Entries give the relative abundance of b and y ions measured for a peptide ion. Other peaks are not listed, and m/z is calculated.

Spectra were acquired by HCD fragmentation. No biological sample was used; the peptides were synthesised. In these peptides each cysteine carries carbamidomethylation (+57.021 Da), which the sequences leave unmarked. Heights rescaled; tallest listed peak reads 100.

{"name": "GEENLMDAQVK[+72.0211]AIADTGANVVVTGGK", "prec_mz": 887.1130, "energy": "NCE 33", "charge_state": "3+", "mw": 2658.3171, "peakList": [[147.113, 39, "y1"], [181.605, 86, "y4++"], [187.071, 52, "b2"], [204.134, 26, "y2"], [261.156, 35, "y3"], [362.203, 81, "y4"], [461.272, 57, "y5"], [543.241, 27, "b5"], [560.340, 47, "y6"], [659.409, 16, "y7"], [773.452, 33, "y8"], [789.308, 15, "b7"], [844.489, 44, "y9"], [860.345, 17, "b8"], [901.510, 69, "y10"], [988.404, 22, "b9"], [1002.558, 43, "y11"], [1087.472, 31, "b10"], [1117.585, 100, "y12"], [1188.622, 94, "y13"], [1301.706, 54, "y14"], [1358.626, 18, "b12"], [1372.743, 29, "y15"]]}

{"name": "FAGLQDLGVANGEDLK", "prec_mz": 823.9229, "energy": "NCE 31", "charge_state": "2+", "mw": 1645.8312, "peakList": [[147.113, 40, "y1"], [219.113, 47, "b2"], [260.197, 33, "y2"], [276.134, 100, "b3"], [375.224, 26, "y3"], [389.218, 16, "b4"], [508.275, 8, "y10++"], [517.277, 22, "b5"], [561.288, 69, "y5"], [629.817, 10, "y12++"], [632.304, 10, "b6"], [675.331, 12, "y6"], [686.359, 1, "y13++"], [746.368, 60, "y7"], [750.389, 3, "y15++"], [902.458, 68, "y9"], [1015.542, 30, "y10"], [1258.627, 5, "y12"]]}

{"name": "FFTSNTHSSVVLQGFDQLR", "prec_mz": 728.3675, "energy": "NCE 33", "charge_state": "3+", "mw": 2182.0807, "peakList": [[175.119, 72, "y1"], [266.148, 14, "y4++"], [295.144, 17, "b2"], [416.262, 35, "y3"], [554.757, 43, "b10++"], [735.378, 100, "y6"], [863.437, 40, "y7"], [944.979, 15, "y17++"], [976.521, 38, "y8"], [1075.589, 25, "y9"], [1207.574, 29, "b11"]]}

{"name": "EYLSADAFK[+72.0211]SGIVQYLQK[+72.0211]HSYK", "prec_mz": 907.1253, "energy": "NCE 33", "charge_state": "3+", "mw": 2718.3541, "peakList": [[147.113, 96, "y1"], [293.113, 100, "b2"], [310.176, 12, "y2"], [397.208, 24, "y3"], [406.197, 11, "b3"], [534.267, 30, "y4"], [734.383, 26, "y5"], [811.930, 17, "y13++"], [862.442, 40, "y6"], [911.989, 27, "y14++"], [975.526, 42, "y7"], [985.523, 16, "y15++"], [993.496, 24, "b17++"], [1138.589, 44, "y8"], [1157.589, 13, "y19++"], [1266.648, 45, "y9"], [1365.716, 72, "y10"], [1535.822, 32, "y12"], [1622.854, 48, "y13"], [1822.970, 15, "y14"]]}

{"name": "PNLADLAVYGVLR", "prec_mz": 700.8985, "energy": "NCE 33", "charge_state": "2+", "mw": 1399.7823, "peakList": [[175.119, 23, "y1"], [212.103, 90, "b2"], [288.203, 6, "y2"], [325.187, 33, "b3"], [396.224, 8, "b4"], [444.293, 11, "y4"], [511.251, 12, "b5"], [607.356, 22, "y5"], [624.335, 4, "b6"], [706.425, 100, "y6"], [777.462, 46, "y7"], [890.546, 37, "y8"], [957.504, 3, "b9"], [1005.573, 60, "y9"], [1076.610, 63, "y10"], [1189.694, 39, "y11"], [1303.737, 17, "y12"]]}

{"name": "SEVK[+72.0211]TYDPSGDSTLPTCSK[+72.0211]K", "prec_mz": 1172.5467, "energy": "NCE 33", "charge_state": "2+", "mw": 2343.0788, "peakList": [[147.113, 13, "y1"], [217.082, 100, "b2"], [316.150, 46, "b3"], [347.229, 26, "y2"], [434.261, 31, "y3"], [516.266, 62, "b4"], [895.404, 17, "b7"], [1265.604, 19, "y11"]]}